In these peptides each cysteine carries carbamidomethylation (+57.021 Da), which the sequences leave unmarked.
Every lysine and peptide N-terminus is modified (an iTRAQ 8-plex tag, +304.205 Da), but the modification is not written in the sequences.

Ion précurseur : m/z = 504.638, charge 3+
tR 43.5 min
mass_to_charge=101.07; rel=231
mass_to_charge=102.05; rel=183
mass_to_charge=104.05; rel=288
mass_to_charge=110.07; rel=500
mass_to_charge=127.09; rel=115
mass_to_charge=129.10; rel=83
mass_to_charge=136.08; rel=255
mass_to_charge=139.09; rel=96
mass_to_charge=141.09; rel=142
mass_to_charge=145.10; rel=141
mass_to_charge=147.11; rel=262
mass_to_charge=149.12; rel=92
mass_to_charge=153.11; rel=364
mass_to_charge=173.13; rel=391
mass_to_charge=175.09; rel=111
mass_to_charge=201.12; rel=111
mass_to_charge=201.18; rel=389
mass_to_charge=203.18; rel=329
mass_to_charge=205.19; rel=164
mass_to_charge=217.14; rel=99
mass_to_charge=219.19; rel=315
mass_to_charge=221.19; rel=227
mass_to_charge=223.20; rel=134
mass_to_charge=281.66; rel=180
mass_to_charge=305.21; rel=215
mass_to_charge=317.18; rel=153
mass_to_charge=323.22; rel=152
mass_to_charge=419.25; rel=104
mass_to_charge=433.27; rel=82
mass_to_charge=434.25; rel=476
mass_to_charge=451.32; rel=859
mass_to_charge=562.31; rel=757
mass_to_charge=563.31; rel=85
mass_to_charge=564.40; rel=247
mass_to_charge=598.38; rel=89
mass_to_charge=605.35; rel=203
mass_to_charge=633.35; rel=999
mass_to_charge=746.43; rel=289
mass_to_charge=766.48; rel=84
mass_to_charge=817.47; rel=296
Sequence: EQAIAMLK - 0.99
Modifications: only the fixed ones
Molecular formula: C53[13C]14H118N16[15N]2O18S
Explained intensity: 50%
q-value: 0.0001
Precursor neutral mass: 1510.892 Da
Residues the ladder does not order: none
Ion assignments: y1 = 451.32 | y2 = 564.40 | y4 = 766.48 | b1 = 434.25 | b2 = 562.31 | b3 = 633.35 | b4 = 746.43 | b5 = 817.47 | a3 = 605.35 | imm Q = 101.07 | imm E = 102.05 | imm M = 104.05 | cleaved tag = 305.21

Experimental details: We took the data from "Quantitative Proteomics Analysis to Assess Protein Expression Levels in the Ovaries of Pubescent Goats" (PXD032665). Sample source (organism): Capra hircus. Sample conditions: strain: Anhui white goat; material: ovary; itraq mix: prepubertal and pubertal ovaries. Digest: trypsin. For these measurements the instrument was Q Exactive HF.